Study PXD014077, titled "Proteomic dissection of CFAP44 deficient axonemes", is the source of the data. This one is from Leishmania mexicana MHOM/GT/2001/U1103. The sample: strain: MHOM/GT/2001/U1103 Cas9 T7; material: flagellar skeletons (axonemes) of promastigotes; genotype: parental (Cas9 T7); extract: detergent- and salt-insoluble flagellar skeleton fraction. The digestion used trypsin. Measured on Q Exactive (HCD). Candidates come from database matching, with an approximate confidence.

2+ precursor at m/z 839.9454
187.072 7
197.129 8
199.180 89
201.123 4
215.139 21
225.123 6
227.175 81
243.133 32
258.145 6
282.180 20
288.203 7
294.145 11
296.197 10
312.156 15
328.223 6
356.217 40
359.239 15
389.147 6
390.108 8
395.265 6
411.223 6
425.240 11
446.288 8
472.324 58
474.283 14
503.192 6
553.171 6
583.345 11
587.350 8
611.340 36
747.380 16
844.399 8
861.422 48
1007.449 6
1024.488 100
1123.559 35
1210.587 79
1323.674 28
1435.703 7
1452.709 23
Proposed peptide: LLELSVYNC(cam)DLALR
Posterior probability: 99%
Elemental formula: C74H123N19O23S
Theoretical neutral mass: 1677.8760 Da
Error: +0.2 ppm
Matched intensity: 80%
Cleavages seen: 11 of 13
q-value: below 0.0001
From protein: Paraflagellar rod protein 2C (LMXM_16_1430, E9AQV6)
Observed mass: 1677.876 Da
Residues whose order the peaks leave open: L13-R14
Annotation: 1024.488 y8+ | 199.180 a2+ | 227.175 b2+ | 1210.587 y10+ | 472.324 y4+ | 861.422 y7+ | 356.217 b3+ | 1123.559 y9+ | 243.133 int(LE) | 1323.674 y11+ | 1452.709 y12+ | 215.139 int(LE-CO) | 747.380 y6+ | 359.239 y3+ | 844.399 y7-NH3+ | 390.108 int(NC(cam)D) | 587.350 y5+ | 288.203 y2+ | 225.123 int(LE-H2O) | 389.147 int(C(cam)DL) | 553.171 int(YNC(cam)D) | 503.192 int(NC(cam)DL) | 328.223 a3+ | 201.123 int(LS)